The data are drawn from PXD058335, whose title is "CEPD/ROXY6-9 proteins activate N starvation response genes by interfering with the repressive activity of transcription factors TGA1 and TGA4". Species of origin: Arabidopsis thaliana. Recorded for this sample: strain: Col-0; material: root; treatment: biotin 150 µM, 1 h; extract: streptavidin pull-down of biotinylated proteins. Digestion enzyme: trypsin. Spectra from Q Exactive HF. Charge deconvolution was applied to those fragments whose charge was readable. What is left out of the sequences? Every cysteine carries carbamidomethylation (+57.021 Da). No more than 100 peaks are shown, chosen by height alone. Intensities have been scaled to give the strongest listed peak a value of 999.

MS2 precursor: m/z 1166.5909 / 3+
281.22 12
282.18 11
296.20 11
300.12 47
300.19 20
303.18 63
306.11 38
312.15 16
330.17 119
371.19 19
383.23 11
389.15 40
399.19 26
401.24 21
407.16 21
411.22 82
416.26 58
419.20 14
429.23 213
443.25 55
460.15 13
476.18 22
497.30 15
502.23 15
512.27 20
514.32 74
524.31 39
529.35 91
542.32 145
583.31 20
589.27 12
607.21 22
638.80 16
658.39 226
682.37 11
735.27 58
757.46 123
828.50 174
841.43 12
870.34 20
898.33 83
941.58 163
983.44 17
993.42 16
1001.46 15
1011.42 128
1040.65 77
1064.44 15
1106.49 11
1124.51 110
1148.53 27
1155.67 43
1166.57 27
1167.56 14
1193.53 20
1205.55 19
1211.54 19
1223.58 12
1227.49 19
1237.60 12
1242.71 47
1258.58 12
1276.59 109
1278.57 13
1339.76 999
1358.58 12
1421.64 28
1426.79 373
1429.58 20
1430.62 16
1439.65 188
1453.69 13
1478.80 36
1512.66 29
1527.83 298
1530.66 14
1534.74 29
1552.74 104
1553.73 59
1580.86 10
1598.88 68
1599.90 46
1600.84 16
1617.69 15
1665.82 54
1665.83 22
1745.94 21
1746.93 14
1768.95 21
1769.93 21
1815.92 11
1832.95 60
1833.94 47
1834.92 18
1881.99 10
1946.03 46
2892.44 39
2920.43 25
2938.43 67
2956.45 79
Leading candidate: VISELPSDCFGAYIISM[Oxidation]ATSPSDVLAVELLQR (confidence 99%)
Theoretical neutral mass: 3496.7470 Da; Error: +1.1 ppm; Matched intensity: 80%; Bonds covered: 25 of 31; Precursor neutral mass: 3496.751 Da
Marked peaks: {"282.18": "b3-H2O", "300.12": "internal PSD", "300.19": "b3", "303.18": "y2", "306.11": "internal SM[Oxidation]A", "312.15": "internal ISE-H2O", "330.17": "internal ISE", "399.19": "internal PSDV", "401.24": "a4", "407.16": "internal SM[Oxidation]AT", "411.22": "b4-H2O", "416.26": "y3", "419.20": "internal ISM[Oxidation]A", "429.23": "b4", "443.25": "internal ISEL", "460.15": "internal PSDC", "512.27": "internal PSDVL", "514.32": "a5", "524.31": "b5-H2O", "529.35": "y4", "542.32": "b5", "583.31": "internal PSDVLA", "658.39": "y5", "757.46": "y6", "828.50": "y7", "841.43": "b8", "941.58": "y8", "1001.46": "b9", "1040.65": "y9", "1148.53": "b10", "1155.67": "y10", "1205.55": "b11", "1242.71": "y11", "1258.58": "b12-H2O", "1276.59": "b12", "1339.76": "y12", "1421.64": "b13-H2O", "1426.79": "y13", "1439.65": "b13", "1527.83": "y14", "1534.74": "b14-H2O", "1552.74": "b14", "1553.73": "b14 isotope", "1580.86": "y15-H2O", "1598.88": "y15", "1665.82": "b15", "1768.95": "y17-CH4SO", "1832.95": "y17", "1946.03": "y18", "2892.44": "y27-CH4SO", "2938.43": "y27-H2O", "2956.45": "y27"}